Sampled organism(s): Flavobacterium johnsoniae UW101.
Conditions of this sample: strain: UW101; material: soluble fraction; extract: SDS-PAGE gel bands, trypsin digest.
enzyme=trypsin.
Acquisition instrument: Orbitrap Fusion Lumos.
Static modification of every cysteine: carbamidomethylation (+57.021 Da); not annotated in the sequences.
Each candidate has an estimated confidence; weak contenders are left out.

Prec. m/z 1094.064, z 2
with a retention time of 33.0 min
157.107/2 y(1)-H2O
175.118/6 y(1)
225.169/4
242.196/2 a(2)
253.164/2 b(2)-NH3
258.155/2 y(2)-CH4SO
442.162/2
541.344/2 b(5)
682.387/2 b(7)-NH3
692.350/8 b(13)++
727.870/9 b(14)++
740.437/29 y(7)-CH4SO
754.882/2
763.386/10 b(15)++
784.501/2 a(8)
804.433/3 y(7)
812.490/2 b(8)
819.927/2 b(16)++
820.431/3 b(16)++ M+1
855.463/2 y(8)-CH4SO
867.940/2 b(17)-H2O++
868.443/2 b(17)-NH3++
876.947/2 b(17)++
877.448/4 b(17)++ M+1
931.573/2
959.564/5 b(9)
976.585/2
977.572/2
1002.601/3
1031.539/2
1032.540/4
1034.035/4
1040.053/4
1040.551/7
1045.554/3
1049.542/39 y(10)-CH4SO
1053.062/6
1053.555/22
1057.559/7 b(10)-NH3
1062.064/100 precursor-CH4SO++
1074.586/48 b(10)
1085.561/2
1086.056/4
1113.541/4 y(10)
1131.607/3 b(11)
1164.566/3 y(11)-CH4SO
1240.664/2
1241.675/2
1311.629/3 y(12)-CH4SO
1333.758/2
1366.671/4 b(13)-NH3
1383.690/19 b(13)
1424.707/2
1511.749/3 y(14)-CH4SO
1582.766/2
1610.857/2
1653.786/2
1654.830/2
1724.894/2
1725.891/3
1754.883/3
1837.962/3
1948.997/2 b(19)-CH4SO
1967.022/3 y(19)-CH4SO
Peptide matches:
1. RIVTAASLFDGHDAAINIM[+15.9949]R (confidence 99%)
Calculated mass: 2186.1266 Da
Backbone bonds with an ion: 11 of 19
Taxon: Flavobacterium johnsoniae
Observed mass: 2186.113 Da
Stretches of unproven order: R1-A5, A6-L8, H12-D13, I18-M19